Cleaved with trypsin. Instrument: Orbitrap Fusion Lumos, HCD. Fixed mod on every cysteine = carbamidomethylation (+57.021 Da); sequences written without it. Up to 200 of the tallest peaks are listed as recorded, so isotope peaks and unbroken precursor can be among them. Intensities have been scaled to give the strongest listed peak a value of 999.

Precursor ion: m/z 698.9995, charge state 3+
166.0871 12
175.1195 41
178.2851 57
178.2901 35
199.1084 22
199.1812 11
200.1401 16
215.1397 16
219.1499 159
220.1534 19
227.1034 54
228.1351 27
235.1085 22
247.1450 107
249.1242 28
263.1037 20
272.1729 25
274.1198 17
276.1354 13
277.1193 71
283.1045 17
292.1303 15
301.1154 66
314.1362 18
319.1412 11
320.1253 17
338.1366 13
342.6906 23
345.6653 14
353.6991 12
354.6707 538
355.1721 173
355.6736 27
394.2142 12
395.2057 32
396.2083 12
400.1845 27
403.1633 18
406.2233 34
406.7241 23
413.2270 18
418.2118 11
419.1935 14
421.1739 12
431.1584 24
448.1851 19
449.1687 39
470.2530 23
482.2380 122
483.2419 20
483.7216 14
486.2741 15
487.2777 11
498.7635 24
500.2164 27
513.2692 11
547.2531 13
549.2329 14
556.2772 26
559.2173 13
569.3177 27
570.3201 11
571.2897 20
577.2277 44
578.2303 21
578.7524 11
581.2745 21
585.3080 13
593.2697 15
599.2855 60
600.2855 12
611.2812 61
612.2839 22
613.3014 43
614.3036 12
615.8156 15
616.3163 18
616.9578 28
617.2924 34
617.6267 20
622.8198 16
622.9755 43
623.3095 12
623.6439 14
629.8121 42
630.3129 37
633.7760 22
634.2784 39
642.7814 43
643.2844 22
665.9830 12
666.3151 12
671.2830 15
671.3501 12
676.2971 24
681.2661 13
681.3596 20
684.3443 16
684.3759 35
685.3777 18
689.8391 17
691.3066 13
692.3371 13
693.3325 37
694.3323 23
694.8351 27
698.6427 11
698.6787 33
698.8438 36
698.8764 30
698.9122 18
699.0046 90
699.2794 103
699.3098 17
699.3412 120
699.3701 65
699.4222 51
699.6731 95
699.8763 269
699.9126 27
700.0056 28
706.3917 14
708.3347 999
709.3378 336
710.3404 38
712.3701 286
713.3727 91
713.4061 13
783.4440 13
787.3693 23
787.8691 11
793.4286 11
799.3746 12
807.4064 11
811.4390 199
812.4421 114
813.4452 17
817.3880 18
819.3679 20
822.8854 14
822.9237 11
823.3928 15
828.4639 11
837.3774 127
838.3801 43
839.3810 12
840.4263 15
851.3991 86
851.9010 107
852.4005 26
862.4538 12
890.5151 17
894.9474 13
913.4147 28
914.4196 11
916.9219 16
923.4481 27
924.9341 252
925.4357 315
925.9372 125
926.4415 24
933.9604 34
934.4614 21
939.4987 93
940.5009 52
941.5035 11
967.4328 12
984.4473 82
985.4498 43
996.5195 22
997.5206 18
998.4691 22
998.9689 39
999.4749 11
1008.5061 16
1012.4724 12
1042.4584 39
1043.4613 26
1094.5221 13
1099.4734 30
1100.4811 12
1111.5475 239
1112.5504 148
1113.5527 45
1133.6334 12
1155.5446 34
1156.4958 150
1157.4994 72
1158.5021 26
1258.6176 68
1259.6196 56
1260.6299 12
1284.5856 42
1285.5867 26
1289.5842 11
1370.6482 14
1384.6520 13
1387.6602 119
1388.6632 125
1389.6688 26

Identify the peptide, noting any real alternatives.
VPESWIVQGDFEPESGYR (confidence 99%)

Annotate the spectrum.
y1+ = 175.1195, int. PE-CO = 199.1084, int. VQ-CO = 200.1401, int. PE = 227.1034, int. VQ = 228.1351, int. DF-CO = 235.1085, int. FE-CO = 249.1242, int. DF = 263.1037, int. SW = 274.1198, int. FE = 277.1193, int. QGD = 301.1154, int. PES = 314.1362, int. GDF = 320.1253, y6-H2O++ = 345.6653, y6++ = 354.6707, y6++ M+1 = 355.1721, y6++ M+2 = 355.6736, y3+ = 395.2057, y3+ M+1 = 396.2083, int. VQGD = 400.1845, int. ESW = 403.1633, y7++ = 419.1935, int. QGDF = 448.1851, int. GDFE = 449.1687, y4+ = 482.2380, y4+ M+1 = 483.2419, y8-H2O++ = 483.7216, int. SWIV = 486.2741, int. PESW = 500.2164, a5+ = 571.2897, y10++ = 578.7524, b5-H2O+ = 581.2745, y5-H2O+ = 593.2697, b5+ = 599.2855, b5+ M+1 = 600.2855, y5+ = 611.2812, y5+ M+1 = 612.2839, int. PESWI = 613.3014, int. PESWI M+1 = 614.3036, y11-H2O++ = 633.7760, y11++ = 642.7814, y11++ M+1 = 643.2844, a6+ = 684.3759, a6+ M+1 = 685.3777, y6-NH3+ = 691.3066, p+++ = 699.0046, p+++ M+1 = 699.3412, p+++ M+2 = 699.6731, p+++ M+3 = 700.0056, y6+ = 708.3347, y6+ M+1 = 709.3378, y6+ M+2 = 710.3404, b6+ = 712.3701, b6+ M+1 = 713.3727, a7+ = 783.4440, b7-H2O+ = 793.4286, b7+ = 811.4390, b7+ M+1 = 812.4421, b7+ M+2 = 813.4452, y7-H2O+ = 819.3679, y7+ = 837.3774, y7+ M+1 = 838.3801, y7+ M+2 = 839.3810, b8+ = 939.4987, b8+ M+1 = 940.5009, b8+ M+2 = 941.5035, y8+ = 984.4473, y8+ M+1 = 985.4498, b9+ = 996.5195, b9+ M+1 = 997.5206, y17++ = 998.4691, y17++ M+1 = 998.9689, y17++ M+2 = 999.4749, b10-NH3+ = 1094.5221, y9+ = 1099.4734, y9+ M+1 = 1100.4811, b10+ = 1111.5475, b10+ M+1 = 1112.5504, b10+ M+2 = 1113.5527, y10+ = 1156.4958, y10+ M+1 = 1157.4994, y10+ M+2 = 1158.5021, b11+ = 1258.6176, b11+ M+1 = 1259.6196, b11+ M+2 = 1260.6299, b12+ = 1387.6602, b12+ M+1 = 1388.6632, b12+ M+2 = 1389.6688

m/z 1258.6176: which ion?
Identity of m/z 1258.6176: b11+ - the first 11 residues (VPESWIVQGDF), charge 1+.

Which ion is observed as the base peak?
m/z 708.3347 is labelled y6+, which refers to the last 6 residues (PESGYR), charge 1+.